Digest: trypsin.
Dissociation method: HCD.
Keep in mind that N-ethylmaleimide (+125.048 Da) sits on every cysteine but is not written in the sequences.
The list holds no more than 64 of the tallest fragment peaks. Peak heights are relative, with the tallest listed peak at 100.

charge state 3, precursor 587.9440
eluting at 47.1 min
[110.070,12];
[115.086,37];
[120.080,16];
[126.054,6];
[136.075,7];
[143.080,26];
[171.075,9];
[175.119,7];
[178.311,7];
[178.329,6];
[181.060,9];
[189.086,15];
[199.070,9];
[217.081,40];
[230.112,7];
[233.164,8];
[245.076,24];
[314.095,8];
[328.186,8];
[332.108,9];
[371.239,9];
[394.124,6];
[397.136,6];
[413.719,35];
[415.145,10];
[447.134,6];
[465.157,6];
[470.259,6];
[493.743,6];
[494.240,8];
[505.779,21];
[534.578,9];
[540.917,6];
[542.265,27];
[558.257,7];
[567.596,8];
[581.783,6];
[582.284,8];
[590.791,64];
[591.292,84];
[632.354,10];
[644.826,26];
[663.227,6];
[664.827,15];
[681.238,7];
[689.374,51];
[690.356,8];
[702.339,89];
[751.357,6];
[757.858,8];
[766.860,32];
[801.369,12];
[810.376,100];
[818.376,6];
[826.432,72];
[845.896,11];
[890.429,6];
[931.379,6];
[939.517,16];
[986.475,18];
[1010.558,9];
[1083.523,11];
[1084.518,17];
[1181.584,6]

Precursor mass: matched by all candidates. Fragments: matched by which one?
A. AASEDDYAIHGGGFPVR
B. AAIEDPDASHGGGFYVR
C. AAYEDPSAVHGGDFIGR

The answer is A. Matched b and y ions per candidate: 17 for A, 4 for B and 4 for C.

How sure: 99%
Peak assignments: 110.070 (imm. H); 115.086 (a2); 120.080 (imm. F); 136.075 (imm. Y); 143.080 (b2); 175.119 (y1); 189.086 (SE-CO internal); 199.070 (SE-H2O internal); 217.081 (SE internal); 230.112 (b3); 245.076 (ED internal); 314.095 (SED-H2O internal); 332.108 (SED internal); 371.239 (y3); 394.124 (DDY internal); 413.719 (y8++); 447.134 (SEDD internal); 470.259 (y9++); 505.779 (y10++); 632.354 (y6); 644.826 (y12++); 689.374 (y7); 702.339 (y13++); 757.858 (y14-H2O++); 766.860 (y14++); 801.369 (y15-H2O++); 810.376 (y15++); 826.432 (y8); 845.896 (y16++); 939.517 (y9); 1010.558 (y10)